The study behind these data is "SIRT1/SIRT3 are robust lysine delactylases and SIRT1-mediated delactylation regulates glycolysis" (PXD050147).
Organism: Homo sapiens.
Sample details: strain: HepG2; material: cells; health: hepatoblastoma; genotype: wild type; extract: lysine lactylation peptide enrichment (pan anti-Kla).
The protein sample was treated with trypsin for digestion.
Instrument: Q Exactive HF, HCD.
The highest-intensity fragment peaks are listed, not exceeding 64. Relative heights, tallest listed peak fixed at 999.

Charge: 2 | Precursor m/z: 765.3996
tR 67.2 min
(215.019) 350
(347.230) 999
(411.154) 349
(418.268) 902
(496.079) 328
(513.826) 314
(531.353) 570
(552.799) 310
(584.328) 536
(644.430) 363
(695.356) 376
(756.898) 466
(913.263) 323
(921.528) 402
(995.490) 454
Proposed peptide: QSETYNYLLAK(lac)K
How sure: very low, 35%
Other possibilities: QSETYNYLLAKK(lac) [very low, 5%]; another sequence or form [low, 60%]
Same sequence; the site is what is uncertain.
Observed mass: 1528.785 Da
Identified fragments (best match): 347.23 [y2+] | 418.27 [y3+] | 531.35 [y4+] | 644.43 [y5+] | 584.33 [y9-H2O++]